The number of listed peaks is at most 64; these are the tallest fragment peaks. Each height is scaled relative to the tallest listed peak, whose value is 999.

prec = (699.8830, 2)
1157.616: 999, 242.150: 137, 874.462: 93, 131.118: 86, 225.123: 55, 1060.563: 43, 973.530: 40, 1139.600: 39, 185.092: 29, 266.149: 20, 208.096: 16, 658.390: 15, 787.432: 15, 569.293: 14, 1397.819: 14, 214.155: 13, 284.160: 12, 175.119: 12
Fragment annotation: 175.119 (y1 +R), 658.390 (y5), 787.432 (y6 +E), 874.462 (y7 +S), 973.530 (y8 +V), 1060.563 (y9 +S), 1157.616 (y10 +P), 242.150 (b2 +LQ), 1139.600 (y10-H2O), 225.123 (b2-NH3), 214.155 (a2), 185.092 (int(PS)), 266.149 (int(PSV-H2O)), 284.160 (int(PSV))
Sequences that fit:
1. LQPSVSEQELLR (prob. 99%)
Modifications: none; Elemental formula: C60H103N17O21; Calculated monoisotopic mass: 1397.7514 Da; Precursor mass error: +0.0 ppm; Explained intensity: 92%; Bond coverage: 7 of 11; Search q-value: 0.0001; Precursor neutral mass: 1397.751 Da; Order not fixed by the main ion series: L1-Q2, Q8-L11

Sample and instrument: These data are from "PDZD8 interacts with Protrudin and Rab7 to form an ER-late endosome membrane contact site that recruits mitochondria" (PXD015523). This one is from Homo sapiens. Experimental condition: strain: HCT116; material: cells; treatment: DSP crosslinking; extract: immunoprecipitation, on-bead tryptic digest. Digest: trypsin. The mass spectrometer was Q Exactive Plus. These are deconvoluted peaks, so an ion of higher charge, the precursor included, can appear at its 1+ m/z.